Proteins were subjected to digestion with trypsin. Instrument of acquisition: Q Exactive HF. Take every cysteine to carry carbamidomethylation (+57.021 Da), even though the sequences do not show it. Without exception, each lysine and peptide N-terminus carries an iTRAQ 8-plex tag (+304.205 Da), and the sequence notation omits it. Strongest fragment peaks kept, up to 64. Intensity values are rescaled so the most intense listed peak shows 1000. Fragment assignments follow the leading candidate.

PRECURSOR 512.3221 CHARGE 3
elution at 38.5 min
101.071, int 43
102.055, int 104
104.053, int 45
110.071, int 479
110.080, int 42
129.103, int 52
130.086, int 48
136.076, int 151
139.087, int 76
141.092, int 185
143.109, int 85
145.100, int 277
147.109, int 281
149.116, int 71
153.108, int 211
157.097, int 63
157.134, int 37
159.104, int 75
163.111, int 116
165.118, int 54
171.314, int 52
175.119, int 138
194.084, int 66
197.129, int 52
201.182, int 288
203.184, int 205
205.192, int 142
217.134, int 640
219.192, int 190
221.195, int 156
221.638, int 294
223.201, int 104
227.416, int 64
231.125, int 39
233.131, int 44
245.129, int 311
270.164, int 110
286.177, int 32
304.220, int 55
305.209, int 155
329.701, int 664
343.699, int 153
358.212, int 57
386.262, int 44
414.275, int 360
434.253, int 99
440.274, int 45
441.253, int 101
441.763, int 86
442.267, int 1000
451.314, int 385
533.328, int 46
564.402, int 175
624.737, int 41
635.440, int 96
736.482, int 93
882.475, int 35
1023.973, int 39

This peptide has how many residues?
8 residues in total.

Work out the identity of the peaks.
451.314 -> y1; 564.402 -> y2; 635.440 -> y3; 736.482 -> y4; 442.267 -> b1; 221.638 -> b1++; 270.164 -> b2++; 343.699 -> b3++; 441.763 -> b5-H2O++; 414.275 -> a1; 286.177 -> int LTA; 358.212 -> int PFL; 110.071 -> H immonium; 305.209 -> whole tag

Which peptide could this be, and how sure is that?
1) HPFLTALK [confident]

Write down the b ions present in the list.
b1, b2 and b3.

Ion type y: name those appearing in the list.
y1, y2, y3 and y4.

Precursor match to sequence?
The calculated m/z is 512.3237, so the error is -3.1 ppm.